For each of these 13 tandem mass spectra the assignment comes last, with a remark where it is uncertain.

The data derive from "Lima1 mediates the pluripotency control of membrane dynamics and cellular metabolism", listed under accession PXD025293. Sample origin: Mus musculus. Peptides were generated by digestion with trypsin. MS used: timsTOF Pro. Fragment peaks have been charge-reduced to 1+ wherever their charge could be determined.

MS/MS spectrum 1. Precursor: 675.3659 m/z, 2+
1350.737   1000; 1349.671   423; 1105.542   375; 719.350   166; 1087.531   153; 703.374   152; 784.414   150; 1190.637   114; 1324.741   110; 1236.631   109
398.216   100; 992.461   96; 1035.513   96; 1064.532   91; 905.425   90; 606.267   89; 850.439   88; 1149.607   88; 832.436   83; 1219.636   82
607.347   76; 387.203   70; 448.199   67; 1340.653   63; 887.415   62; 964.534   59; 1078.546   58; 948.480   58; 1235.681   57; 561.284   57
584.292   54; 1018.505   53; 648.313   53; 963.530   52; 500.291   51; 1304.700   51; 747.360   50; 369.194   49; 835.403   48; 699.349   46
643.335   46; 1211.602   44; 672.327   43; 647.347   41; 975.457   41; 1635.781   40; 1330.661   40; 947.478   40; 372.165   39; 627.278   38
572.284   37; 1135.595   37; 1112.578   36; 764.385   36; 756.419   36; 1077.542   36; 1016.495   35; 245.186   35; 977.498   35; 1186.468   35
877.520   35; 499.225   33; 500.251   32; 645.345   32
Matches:
#1 ISWLFHYSALL (99%)
Molecular formula: C68H96N14O15
Protein's organism: Mus musculus
Identified fragments:
| m/z | ion |
|---|---|
| 245.19 | y2 |
| 703.37 | y6 |
| 850.44 | y7 |
| 963.53 | y8 |
| 1149.61 | y9 |
| 1236.63 | y10 |
| 387.20 | b3 |
| 500.29 | b4 |
| 647.35 | b5 |
| 784.41 | b6 |
| 947.48 | b7 |
| 1105.54 | b9 |
| 832.44 | y7-H2O |
| 369.19 | b3-H2O |
| 1016.50 | b8-H2O |
| 1087.53 | b9-H2O |
| 756.42 | a6 |
| 398.22 | LFH internal |
| 448.20 | FHY internal |
| 561.28 | LFHY internal |
| 964.53 | y8 isotope |

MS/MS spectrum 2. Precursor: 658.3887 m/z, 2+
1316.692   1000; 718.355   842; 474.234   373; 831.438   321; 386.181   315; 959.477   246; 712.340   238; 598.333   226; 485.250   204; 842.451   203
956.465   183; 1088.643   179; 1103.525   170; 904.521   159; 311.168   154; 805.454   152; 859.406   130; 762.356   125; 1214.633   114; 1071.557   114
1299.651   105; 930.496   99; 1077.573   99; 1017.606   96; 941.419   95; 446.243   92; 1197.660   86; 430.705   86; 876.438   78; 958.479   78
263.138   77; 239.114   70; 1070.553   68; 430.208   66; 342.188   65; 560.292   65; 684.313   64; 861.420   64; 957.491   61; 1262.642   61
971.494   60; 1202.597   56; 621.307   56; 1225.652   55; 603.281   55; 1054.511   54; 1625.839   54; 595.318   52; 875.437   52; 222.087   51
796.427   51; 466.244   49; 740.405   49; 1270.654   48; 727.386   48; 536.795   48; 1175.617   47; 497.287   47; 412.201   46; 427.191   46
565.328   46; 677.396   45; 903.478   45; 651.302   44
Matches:
#1 VQALVQLFLER (90%)
Molecular formula: C61H102N16O16
Protein's organism: Mus musculus
Identified fragments:
| m/z | ion |
|---|---|
| 677.40 | y5 |
| 805.45 | y6 |
| 904.52 | y7 |
| 1017.61 | y8 |
| 1088.64 | y9 |

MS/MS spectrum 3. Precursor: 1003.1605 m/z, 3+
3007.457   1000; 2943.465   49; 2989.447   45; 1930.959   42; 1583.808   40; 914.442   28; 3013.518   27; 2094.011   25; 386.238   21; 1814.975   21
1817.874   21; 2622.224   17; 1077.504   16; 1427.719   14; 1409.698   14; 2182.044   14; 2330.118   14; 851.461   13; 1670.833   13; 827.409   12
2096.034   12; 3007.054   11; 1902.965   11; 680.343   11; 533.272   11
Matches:
#1 TEHKLEITMLSQGVSM(diox)LYSFFM(ox)PAAK (40%)
Identified fragments:
| m/z | ion |
|---|---|
| 386.24 | y4 |
| 533.27 | y5 |
| 680.34 | y6 |
| 827.41 | y7 |
| 914.44 | y8 |
| 1077.50 | y9 |
| 851.46 | b7 |
| 1817.87 | b16 |
| 1930.96 | b17 |
| 2094.01 | b18 |
| 2622.22 | b22 |
| 1902.97 | a17 |
| 3007.46 | prec |

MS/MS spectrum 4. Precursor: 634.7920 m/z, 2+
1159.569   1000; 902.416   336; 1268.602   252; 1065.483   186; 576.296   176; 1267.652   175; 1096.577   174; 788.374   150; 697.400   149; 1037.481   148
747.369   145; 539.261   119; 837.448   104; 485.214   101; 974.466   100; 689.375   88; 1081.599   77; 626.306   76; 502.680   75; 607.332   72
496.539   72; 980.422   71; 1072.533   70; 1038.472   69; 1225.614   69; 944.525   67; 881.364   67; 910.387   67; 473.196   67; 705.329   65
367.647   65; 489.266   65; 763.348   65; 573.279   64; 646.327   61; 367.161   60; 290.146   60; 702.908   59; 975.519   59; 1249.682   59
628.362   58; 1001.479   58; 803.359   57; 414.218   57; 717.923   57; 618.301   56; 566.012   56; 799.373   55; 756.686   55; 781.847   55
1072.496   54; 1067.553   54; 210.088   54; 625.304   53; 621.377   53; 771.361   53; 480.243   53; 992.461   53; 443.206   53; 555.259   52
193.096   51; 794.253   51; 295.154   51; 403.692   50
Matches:
#1 GVVM(ox)HTFGGYAN (40%)
Identified fragments:
| m/z | ion |
|---|---|
| 367.16 | y3 |
| 788.37 | b7 |
| 902.42 | b9 |
| 1065.48 | b10 |
| 1001.48 | b10-CH4SO |
| 1037.48 | a10 |

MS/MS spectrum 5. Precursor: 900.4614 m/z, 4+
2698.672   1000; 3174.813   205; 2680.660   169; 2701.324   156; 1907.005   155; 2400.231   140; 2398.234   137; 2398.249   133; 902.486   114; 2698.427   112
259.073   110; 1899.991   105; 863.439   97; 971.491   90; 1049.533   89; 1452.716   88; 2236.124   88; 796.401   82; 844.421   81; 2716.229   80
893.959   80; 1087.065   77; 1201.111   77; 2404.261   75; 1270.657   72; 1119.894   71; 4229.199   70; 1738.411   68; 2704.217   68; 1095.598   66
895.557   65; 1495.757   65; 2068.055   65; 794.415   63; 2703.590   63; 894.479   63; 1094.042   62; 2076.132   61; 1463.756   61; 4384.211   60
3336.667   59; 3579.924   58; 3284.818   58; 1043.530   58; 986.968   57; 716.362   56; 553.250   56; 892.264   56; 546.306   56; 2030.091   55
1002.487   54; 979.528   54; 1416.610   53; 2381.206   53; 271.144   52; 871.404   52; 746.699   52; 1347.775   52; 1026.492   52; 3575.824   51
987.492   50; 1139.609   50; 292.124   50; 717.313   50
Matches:
#1 ELPPSEFLQVAEATWLVM(ox)NVSHSGSVVQAAGVTK with an M+1 precursor (55%)
Identified fragments:
| m/z | ion |
|---|---|
| 844.42 | y17++ |
| 893.96 | y18++ |
| 1899.99 | y19 |
| 1043.53 | y20++ |
| 1094.04 | y21++ |
| 796.40 | y23+++ |
| 2068.06 | y20-H2O |
| 1270.66 | y25-NH3++ |

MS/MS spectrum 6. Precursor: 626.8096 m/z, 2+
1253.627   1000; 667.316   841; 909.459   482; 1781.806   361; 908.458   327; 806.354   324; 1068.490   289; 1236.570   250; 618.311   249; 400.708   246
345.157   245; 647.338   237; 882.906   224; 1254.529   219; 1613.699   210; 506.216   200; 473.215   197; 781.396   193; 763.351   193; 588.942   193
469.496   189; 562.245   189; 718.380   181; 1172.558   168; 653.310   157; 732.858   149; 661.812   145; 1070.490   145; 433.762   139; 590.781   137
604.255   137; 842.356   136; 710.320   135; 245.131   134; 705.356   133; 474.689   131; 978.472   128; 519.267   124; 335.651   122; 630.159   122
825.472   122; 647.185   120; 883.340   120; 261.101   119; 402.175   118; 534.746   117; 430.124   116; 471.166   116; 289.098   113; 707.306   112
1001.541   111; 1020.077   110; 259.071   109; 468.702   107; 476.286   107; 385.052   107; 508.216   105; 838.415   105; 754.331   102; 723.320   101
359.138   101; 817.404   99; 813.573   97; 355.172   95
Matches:
#1 AIC(cam)GAISQYNR (99%)
Molecular formula: C52H85N17O17S
Protein's organism: Mus musculus
Identified fragments:
| m/z | ion |
|---|---|
| 667.32 | y5 |
| 908.46 | y8 |
| 1068.49 | y9 |
| 534.75 | y9++ |
| 345.16 | b3 |
| 402.18 | b4 |
| 473.22 | b5 |

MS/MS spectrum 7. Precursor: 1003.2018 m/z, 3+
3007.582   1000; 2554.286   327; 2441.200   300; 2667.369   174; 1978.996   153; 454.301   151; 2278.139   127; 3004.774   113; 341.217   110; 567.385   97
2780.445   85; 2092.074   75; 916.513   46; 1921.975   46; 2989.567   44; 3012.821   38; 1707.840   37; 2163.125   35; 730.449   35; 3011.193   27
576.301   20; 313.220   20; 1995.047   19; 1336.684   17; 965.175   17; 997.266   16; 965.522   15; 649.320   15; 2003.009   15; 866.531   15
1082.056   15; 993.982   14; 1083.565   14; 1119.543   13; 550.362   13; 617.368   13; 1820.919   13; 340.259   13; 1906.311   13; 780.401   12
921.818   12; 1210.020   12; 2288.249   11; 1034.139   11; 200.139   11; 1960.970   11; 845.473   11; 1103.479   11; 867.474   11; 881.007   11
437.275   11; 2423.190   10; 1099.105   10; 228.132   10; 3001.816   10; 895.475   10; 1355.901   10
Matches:
#1 NLLILYDAIGTLADSVGHHLNKPEYIQ (90%)
Molecular formula: C137H215N35O41
Protein's organism: Mus musculus
Identified fragments:
| m/z | ion |
|---|---|
| 649.32 | y5 |
| 1707.84 | y15 |
| 1820.92 | y16 |
| 1921.98 | y17 |
| 1979.00 | y18 |
| 2092.07 | y19 |
| 2163.13 | y20 |
| 1082.06 | y20++ |
| 2278.14 | y21 |
| 2441.20 | y22 |
| 2554.29 | y23 |
| 2667.37 | y24 |
| 2780.45 | y25 |
| 228.13 | b2 |
| 341.22 | b3 |
| 454.30 | b4 |
| 567.39 | b5 |
| 730.45 | b6 |
| 845.47 | b7 |
| 916.51 | b8 |
| 1960.97 | y18-H2O |
| 2423.19 | y22-H2O |
| 437.28 | b4-NH3 |
| 550.36 | b5-NH3 |
| 200.14 | a2 |
| 313.22 | a3 |
| 3007.58 | prec |
| 340.26 | LLI internal |

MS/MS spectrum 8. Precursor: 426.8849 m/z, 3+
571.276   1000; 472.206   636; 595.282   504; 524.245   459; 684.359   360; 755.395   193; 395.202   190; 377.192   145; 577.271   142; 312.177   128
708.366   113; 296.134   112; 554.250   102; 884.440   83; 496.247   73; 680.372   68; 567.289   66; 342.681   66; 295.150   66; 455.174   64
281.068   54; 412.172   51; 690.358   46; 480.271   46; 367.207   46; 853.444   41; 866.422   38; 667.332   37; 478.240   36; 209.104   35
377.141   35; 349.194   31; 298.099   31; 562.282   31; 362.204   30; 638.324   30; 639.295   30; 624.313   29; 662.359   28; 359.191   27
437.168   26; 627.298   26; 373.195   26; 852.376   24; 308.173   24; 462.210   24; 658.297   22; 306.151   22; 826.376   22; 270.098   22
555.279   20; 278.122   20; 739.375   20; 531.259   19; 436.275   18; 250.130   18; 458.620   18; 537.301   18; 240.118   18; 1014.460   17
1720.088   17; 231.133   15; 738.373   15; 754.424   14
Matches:
#1 HASVEALVC(cam)HR (99%)
Molecular formula: C53H87N19O16S
Protein's organism: Mus musculus
Identified fragments:
| m/z | ion |
|---|---|
| 312.18 | y2 |
| 472.21 | y3 |
| 571.28 | y4 |
| 684.36 | y5 |
| 342.68 | y5++ |
| 755.40 | y6 |
| 884.44 | y7 |
| 209.10 | b2 |
| 296.13 | b3 |
| 395.20 | b4 |
| 524.25 | b5 |
| 595.28 | b6 |
| 708.37 | b7 |
| 295.15 | y2-NH3 |
| 554.25 | y4-NH3 |
| 667.33 | y5-NH3 |
| 738.37 | y6-NH3 |
| 866.42 | y7-H2O |
| 562.28 | y10-H2O++ |
| 278.12 | b3-H2O |
| 377.19 | b4-H2O |
| 577.27 | b6-H2O |
| 690.36 | b7-H2O |
| 367.21 | a4 |
| 496.25 | a5 |
| 567.29 | a6 |
| 680.37 | a7 |

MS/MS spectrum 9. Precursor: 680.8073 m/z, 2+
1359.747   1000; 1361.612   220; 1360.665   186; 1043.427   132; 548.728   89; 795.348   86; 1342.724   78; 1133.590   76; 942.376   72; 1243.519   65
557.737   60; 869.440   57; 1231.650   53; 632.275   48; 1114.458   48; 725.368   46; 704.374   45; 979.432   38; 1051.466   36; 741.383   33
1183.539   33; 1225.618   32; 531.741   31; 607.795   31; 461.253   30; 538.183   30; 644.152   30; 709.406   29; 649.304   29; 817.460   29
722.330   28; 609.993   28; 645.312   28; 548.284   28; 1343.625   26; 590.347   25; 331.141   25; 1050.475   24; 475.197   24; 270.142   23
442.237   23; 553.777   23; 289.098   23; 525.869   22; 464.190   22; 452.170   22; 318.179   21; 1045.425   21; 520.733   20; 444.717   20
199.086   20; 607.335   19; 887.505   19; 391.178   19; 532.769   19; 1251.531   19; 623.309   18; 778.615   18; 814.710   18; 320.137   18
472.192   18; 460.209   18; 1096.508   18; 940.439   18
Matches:
#1 VFATM(ox)C(cam)SAC(cam)GLK (85%)
Molecular formula: C56H93N15O18S3
Protein's organism: Mus musculus
Identified fragments:
| m/z | ion |
|---|---|
| 548.28 | y5 |
| 795.35 | y7 |
| 942.38 | y8 |
| 1043.43 | y9 |
| 1114.46 | y10 |
| 557.74 | y10++ |
| 318.18 | b3 |
| 979.43 | y9-CH4SO |
| 548.73 | y10-H2O++ |
| 1243.52 | y11-H2O |

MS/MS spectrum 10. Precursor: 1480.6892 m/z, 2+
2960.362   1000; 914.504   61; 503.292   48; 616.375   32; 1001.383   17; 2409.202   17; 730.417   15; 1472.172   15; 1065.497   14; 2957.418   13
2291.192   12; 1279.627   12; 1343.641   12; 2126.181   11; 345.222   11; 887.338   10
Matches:
#1 NYEFM(ox)WNPHLGYILTC(triox)PSNLGTGLR (40%)
Identified fragments:
| m/z | ion |
|---|---|
| 345.22 | y3 |
| 503.29 | y5 |
| 616.38 | y6 |
| 730.42 | y7 |
| 914.50 | y9 |
| 1065.50 | y10 |
| 1279.63 | y12 |
| 887.34 | b6 |
| 1001.38 | b7 |
| 1472.17 | prec-NH3++ |
| 2960.36 | prec |

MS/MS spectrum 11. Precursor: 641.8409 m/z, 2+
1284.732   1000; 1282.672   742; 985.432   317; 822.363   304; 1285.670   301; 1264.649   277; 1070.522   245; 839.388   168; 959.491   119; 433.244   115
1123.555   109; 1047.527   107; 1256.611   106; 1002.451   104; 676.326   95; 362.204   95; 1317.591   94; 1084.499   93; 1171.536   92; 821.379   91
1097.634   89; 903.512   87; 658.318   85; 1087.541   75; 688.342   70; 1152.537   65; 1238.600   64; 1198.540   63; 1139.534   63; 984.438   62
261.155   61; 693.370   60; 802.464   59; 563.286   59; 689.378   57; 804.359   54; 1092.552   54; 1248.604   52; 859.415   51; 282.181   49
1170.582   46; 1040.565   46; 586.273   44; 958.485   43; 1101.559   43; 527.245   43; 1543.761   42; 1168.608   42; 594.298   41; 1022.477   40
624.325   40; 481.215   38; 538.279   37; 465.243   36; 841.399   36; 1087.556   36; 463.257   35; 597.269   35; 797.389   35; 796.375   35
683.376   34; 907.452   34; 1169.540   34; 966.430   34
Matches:
#1 GANHTLVLDSQK (90%)
Molecular formula: C54H91N17O19
Protein's organism: Mus musculus
Identified fragments:
| m/z | ion |
|---|---|
| 362.20 | y3 |
| 689.38 | y6 |
| 802.46 | y7 |
| 903.51 | y8 |
| 1040.57 | y9 |
| 481.22 | b5 |
| 594.30 | b6 |
| 693.37 | b7 |
| 1282.67 | prec |

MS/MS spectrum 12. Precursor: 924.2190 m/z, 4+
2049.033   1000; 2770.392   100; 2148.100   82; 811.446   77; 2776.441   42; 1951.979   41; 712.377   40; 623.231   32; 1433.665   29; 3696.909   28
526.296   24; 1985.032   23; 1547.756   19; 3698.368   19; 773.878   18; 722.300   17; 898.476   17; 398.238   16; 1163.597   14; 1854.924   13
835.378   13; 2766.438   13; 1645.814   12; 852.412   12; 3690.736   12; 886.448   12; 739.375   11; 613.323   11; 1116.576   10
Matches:
#1 AQVVQWVSFADSDIVPPASTWVFPTLGIM(ox)HHNK (90%)
Molecular formula: C171H253N43O47S
Protein's organism: Mus musculus
Identified fragments:
| m/z | ion |
|---|---|
| 852.41 | y7 |
| 1163.60 | y10 |
| 1854.92 | y16 |
| 1951.98 | y17 |
| 2049.03 | y18 |
| 2148.10 | y19 |
| 398.24 | b4 |
| 526.30 | b5 |
| 712.38 | b6 |
| 811.45 | b7 |
| 898.48 | b8 |
| 1116.58 | b10 |
| 1433.67 | b13 |
| 1645.81 | b15 |
| 835.38 | y7-NH3 |
| 1985.03 | y18-CH4SO |

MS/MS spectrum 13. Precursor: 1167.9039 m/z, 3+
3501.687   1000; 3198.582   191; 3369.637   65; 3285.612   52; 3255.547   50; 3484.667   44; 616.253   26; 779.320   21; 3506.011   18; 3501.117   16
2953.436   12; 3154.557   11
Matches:
#1 DTSPGSAYQEGGGLYALGLIHANHGGDIIDYLLN (60%)
Identified fragments:
| m/z | ion |
|---|---|
| 3198.58 | y31 |
| 3285.61 | y32 |
| 616.25 | b7 |
| 779.32 | b8 |
| 3369.64 | b33 |
| 3501.69 | prec |